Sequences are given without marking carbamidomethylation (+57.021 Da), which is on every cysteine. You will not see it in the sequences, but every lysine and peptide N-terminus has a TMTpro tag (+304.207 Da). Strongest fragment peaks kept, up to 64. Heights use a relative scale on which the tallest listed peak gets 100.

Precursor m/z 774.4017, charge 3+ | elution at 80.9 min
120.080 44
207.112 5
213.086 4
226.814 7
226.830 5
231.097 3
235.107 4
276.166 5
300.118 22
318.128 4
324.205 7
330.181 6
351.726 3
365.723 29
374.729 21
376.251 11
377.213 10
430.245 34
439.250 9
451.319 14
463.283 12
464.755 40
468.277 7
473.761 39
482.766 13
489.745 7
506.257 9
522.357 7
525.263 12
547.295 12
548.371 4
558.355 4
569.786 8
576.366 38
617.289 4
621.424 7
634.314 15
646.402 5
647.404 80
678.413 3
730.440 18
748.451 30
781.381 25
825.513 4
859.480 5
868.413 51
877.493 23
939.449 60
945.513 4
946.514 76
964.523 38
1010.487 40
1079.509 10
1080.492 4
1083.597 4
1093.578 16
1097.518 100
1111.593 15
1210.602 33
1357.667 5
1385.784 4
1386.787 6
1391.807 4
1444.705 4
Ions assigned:
| m/z | ion |
|---|---|
| 276.17 | y2 |
| 377.21 | y3 |
| 506.26 | y4 |
| 634.31 | y5 |
| 781.38 | y6 |
| 868.41 | y7 |
| 939.45 | y8 |
| 1010.49 | y9 |
| 1097.52 | y10 |
| 1210.60 | y11 |
| 1357.67 | y12 |
| 1444.71 | y13 |
| 376.25 | b1 |
| 463.28 | b2 |
| 576.37 | b3 |
| 647.40 | b4 |
| 748.45 | b5 |
| 877.49 | b6 |
| 964.52 | b7 |
| 1111.59 | b8 |
| 617.29 | y5-17 |
| 1079.51 | y10-18 |
| 1080.49 | y10-17 |
| 558.36 | b3-18 |
| 730.44 | b5-18 |
| 859.48 | b6-18 |
| 946.51 | b7-18 |
| 1093.58 | b8-18 |
| 548.37 | a3 |
| 1083.60 | a8 |
| 207.11 | int. SF-28 |
| 213.09 | int. TE-18 |
| 231.10 | int. TE |
| 235.11 | int. SF |
| 300.12 | int. TES-18 |
| 318.13 | int. TES |
| 120.08 | imm F |
ID: ASLATESFISAASFQETTR, probability 99%
PTMs: only the fixed ones | Theoretical neutral mass: 2320.1871 Da | Share of listed intensity explained: 73% | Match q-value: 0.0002

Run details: Digest: trypsin. The mass spectrometer used for acquisition was Orbitrap Fusion Lumos.